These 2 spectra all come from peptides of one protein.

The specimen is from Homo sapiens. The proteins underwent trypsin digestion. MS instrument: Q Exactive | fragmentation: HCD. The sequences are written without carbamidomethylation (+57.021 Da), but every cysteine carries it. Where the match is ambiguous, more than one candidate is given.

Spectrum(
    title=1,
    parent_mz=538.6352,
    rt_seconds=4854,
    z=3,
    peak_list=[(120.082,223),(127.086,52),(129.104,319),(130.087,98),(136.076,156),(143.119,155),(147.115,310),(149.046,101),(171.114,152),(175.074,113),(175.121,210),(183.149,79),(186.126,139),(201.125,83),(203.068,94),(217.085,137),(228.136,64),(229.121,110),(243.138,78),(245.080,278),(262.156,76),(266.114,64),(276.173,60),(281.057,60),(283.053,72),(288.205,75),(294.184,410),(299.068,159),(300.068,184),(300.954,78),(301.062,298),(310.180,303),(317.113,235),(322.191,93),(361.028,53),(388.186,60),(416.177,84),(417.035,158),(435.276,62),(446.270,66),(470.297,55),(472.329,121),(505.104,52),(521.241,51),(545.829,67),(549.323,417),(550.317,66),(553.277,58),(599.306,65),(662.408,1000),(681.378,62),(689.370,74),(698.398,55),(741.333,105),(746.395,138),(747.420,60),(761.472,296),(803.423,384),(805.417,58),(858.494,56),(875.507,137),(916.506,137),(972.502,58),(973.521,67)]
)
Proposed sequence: AVEEGIVLGGGCALLR (0.99)
Assignments:
y1 175.121
y2 288.205
y4 472.329
y7 746.395
y8 803.423
y9 916.506
b2 171.114
b6 599.306
a2 143.119

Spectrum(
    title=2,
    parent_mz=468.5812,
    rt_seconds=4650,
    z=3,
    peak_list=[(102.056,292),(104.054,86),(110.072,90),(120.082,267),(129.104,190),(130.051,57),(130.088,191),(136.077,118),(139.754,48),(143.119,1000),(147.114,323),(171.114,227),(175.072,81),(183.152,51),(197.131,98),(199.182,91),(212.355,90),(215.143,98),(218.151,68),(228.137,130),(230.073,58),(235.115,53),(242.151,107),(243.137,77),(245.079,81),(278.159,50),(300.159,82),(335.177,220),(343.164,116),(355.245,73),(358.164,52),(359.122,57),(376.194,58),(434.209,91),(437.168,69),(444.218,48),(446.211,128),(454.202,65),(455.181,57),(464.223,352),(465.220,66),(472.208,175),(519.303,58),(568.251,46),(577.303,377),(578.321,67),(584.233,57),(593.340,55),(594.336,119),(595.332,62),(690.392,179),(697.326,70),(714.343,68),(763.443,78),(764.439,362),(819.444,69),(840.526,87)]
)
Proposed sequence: LNDELEIIEGMK (0.99)
Assignments:
y1 147.114
y2 278.159
y3 335.177
y4 464.223
y5 577.303
y6 690.392
y7 819.444
b2 228.137
b3 343.164
b4 472.208
b6 714.343
y1-H2O 129.104
y1-NH3 130.088
y4-H2O 446.211
b4-H2O 454.202
b4-NH3 455.181
internal-IEG 300.159
internal-DEL 358.164
internal-NDE 359.122
immonium E 102.056
immonium M 104.054

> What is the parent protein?
60 kDa heat shock protein, mitochondrial (HSPD1, P10809).

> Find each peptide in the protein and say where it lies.
LNDELEIIEGMK (207-218), AVEEGIVLGGGCALLR (431-446).

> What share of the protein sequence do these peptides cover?
They account for 28 of the protein's 573 residues (5%).